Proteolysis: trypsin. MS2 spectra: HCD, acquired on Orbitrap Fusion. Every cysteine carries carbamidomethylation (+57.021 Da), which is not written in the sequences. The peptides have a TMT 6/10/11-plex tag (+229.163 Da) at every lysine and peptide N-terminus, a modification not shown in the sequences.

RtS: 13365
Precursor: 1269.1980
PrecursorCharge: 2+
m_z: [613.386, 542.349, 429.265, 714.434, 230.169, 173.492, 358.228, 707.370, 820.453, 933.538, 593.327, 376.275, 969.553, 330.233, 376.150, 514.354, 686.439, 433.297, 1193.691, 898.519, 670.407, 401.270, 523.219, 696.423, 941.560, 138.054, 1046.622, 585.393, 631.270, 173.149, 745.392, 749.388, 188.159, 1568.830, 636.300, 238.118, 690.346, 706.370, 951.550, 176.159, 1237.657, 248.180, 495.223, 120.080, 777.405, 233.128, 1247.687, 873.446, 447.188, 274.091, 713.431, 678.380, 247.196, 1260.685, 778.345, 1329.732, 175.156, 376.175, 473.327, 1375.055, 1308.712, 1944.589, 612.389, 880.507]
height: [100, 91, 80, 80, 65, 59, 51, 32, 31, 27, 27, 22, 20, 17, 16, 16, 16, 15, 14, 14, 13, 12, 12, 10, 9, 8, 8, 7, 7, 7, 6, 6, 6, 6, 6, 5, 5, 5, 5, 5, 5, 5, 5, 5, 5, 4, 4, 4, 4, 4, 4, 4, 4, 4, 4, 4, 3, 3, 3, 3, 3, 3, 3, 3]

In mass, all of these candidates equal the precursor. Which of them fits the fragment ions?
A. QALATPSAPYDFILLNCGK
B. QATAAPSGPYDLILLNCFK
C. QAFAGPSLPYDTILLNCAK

Option A: QALATPSAPYDFILLNCGK. Per candidate, the matched b and y ions number 17 for A, 3 for B and 3 for C.

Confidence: secure
Identified fragments:
y1: 376.275
y2: 433.297
y3: 593.327
y4: 707.370
y5: 820.453
y6: 933.538
y7: 1046.622
y8: 1193.691
y9: 1308.712
y11: 1568.830
b1: 358.228
b2: 429.265
b3: 542.349
b4: 613.386
b5: 714.434
b7: 898.519
b8: 969.553
y4-NH3: 690.346
b5-H2O: 696.423
b7-H2O: 880.507
b8-H2O: 951.550
a1: 330.233
a2: 401.270
a3: 514.354
a4: 585.393
a5: 686.439
a8: 941.560
precursor-NH3 2+: 1260.685
int. PYD: 376.150
int. APYD: 447.188
int. PYDF: 523.219
int. PSAPYD: 631.270
int. PYDFI: 636.300
int. PYDFIL: 749.388
immonium F: 120.080
whole tag: 230.169